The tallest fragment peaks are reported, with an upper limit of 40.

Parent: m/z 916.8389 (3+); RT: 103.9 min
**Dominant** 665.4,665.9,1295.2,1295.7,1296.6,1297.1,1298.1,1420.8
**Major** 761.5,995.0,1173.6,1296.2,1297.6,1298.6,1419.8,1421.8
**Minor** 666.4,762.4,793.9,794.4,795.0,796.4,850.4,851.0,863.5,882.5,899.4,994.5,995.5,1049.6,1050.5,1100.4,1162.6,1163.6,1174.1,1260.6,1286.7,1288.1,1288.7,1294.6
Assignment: (+304.21)-VNGADRPVTDAWIGESLLYVLR 90%
Elemental formula: C118[13C]7H199N31[15N]2O36
Calculated mass: 2747.4931 Da
Mass error: +0.6 ppm
Explained intensity: 31%
Bonds covered: 8 of 21
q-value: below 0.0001
Organism: Streptomyces formicae
Measured neutral mass: 2747.495 Da
Residues whose order the peaks leave open: N2-D5, R6-D10, A11-W12, G14-E15, S16-L18, Y19-L21
Assignments:
863.5 y7
1049.6 y9
1162.6 y10
1419.8 y12
995.0 y17(2+)
1173.6 y21(2+)
761.5 b5
665.4 b10(2+)
794.4 b12(2+)
850.4 b13(2+)
1100.4 b18(2+)
1288.1 b21(2+)
899.4 b6-18
762.4 b5 M+1
1163.6 y10 M+1

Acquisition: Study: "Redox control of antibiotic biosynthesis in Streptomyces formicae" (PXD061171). Sample organism: Streptomyces formicae. Recorded for this sample: material: whole-cell biomass; medium: SFM agar; time: 5 days growth. Digestion of the proteins employed trypsin. The mass spectrometer used was Orbitrap Eclipse, with CID as the fragmentation method. Fragments were measured at unit resolution, so match them within 0.5 m/z.